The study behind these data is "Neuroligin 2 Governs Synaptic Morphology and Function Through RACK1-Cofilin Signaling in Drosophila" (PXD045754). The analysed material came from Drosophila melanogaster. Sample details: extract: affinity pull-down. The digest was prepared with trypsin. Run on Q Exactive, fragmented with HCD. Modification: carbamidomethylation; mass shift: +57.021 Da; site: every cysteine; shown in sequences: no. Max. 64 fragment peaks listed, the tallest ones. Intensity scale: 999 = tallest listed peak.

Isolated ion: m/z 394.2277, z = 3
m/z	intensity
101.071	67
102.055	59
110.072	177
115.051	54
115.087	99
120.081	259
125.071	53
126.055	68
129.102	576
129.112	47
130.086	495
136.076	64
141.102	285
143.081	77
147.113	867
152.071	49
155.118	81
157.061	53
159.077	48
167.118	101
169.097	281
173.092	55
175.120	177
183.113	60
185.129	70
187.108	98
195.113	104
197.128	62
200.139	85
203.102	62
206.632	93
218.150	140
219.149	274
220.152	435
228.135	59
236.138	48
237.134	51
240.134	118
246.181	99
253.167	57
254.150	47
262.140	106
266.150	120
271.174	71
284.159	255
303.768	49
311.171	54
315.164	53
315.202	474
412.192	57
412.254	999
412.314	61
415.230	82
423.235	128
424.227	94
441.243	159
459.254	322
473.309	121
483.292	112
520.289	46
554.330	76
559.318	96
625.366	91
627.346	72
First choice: KAASTPAAAPPAK 99%
Error: +0.1 ppm
Explained intensity: 62%
Bond coverage: 10 of 12
Protein: Large ribosomal subunit protein eL22 (RpL22, P50887)
Residues: 119-131
Neutral mass: 1179.661 Da
Annotation:
115.09 → int AA-CO
129.10 → y1-H2O+
130.09 → y1-NH3+
141.10 → int PA-CO
143.08 → int AA
147.11 → y1+
159.08 → int AS
167.12 → int PP-CO
169.10 → int PA
183.11 → b2-NH3+
195.11 → int PP
200.14 → b2+
206.63 → y4++
218.15 → y2+
240.13 → int PAA
253.17 → b3-H2O+
254.15 → b3-NH3+
266.15 → int APP
271.17 → b3+
311.17 → int PAAA
315.20 → y3+
412.25 → y4+
441.24 → b5-H2O+
459.25 → b5+
483.29 → y5+
554.33 → y6+
625.37 → y7+
627.35 → b7+